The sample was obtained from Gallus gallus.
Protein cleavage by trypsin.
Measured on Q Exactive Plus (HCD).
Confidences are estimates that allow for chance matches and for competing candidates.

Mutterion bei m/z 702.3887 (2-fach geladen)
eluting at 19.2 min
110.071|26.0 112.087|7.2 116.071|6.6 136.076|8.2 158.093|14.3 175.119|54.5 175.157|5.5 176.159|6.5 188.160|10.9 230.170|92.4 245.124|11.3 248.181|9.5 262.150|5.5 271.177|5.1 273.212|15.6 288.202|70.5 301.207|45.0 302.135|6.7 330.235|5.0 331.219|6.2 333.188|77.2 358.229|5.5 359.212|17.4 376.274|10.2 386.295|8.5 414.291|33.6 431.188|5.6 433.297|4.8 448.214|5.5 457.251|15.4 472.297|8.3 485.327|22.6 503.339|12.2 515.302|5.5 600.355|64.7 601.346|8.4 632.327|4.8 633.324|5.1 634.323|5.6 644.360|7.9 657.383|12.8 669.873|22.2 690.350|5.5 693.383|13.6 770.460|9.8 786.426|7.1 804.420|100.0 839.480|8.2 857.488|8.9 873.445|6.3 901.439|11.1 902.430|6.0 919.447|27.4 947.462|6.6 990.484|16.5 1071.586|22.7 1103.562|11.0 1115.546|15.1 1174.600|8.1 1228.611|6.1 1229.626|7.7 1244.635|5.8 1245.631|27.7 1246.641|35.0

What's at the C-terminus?
Arginine (R).

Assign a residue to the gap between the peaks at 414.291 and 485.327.
Spacing 71.036 -> alanine (A), residue mass 71.037.

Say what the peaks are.
y1 +R 175.119
y2 +S 262.150
y3 +A 333.188
y4 +D 448.214
y8 804.420
y9 +N[+0.9840] 919.447
y10 +A 990.484
y11 +L 1103.562
b1 +[+229.1629]-A 301.207
b2 +L 414.291
b3 +A 485.327
b4 +N[+0.9840] 600.355
b6 +GL 770.460
b7 +S 857.488
b9 +VD 1071.586
y1-NH3 158.093
y2-NH3 245.124
y4-NH3 431.188
y9-H2O 901.439
b7-H2O 839.480
a1 273.212
a2 386.295
precursor-H2O++ 693.383
internal SVD 302.135
immonium R-NH3 112.087
cleaved tag 230.170

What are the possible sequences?
[+229.1629]-ALAN[+0.9840]GLSVDASR (almost certain, 99%)

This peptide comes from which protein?
Amyloid beta protein binding family B member 1 (APBB1, A0A8V0X653), residues 431 to 442.

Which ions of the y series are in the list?
y1, y2, y3, y4, y8, y9, y10 and y11.

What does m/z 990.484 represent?
The peak at m/z 990.484 comes from y10, that is, the last 10 residues (ANGLSVDASR), charge 1+.

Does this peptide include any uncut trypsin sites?
Missed cleavages: none.